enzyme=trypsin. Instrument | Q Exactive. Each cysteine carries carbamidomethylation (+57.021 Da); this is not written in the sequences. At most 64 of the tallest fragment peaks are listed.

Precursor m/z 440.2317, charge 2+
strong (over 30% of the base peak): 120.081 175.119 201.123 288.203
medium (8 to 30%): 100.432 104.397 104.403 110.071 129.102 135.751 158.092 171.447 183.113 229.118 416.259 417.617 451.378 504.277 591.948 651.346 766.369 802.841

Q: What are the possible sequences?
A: LDFTDLR (near certain, 99%)

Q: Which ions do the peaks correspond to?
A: 120.08 F immonium, 158.09 y1-NH3, 175.12 y1, 201.12 a2, 229.12 b2, 288.20 y2, 504.28 y4, 651.35 y5, 766.37 y6

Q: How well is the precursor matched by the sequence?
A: Error -1.1 ppm vs. calculated m/z 440.2322.